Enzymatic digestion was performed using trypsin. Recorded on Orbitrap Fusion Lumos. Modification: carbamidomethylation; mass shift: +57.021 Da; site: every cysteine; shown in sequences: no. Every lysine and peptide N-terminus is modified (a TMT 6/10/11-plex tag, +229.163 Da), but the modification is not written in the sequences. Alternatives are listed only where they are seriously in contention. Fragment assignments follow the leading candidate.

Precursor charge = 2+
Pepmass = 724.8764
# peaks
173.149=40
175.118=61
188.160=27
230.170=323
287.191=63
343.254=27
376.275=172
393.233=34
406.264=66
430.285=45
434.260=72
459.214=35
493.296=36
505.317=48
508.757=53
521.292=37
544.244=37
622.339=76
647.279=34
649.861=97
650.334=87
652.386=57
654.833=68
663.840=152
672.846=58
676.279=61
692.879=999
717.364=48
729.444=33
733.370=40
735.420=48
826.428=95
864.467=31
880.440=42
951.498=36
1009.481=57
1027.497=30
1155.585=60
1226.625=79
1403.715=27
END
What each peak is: y1 at 376.275, y2 at 505.317, y3 at 652.386, b1 at 287.191, b2 at 434.260, b3 at 521.292, b4 at 650.334, y4-CH4SO at 735.420, y5-CH4SO at 864.467, y6-CH4SO at 951.498, b5-CH4SO at 733.370, b6-CH4SO at 880.440, b7-CH4SO at 1009.481, a2 at 406.264, a3 at 493.296, a4 at 622.339, parent-CH4SO 2+ at 692.879, cleaved tag at 230.170
Best candidate: GFSEM(+15.99)FEK
Probability correct: 0.99
Mods: oxidation on M5
Intensity explained: 66%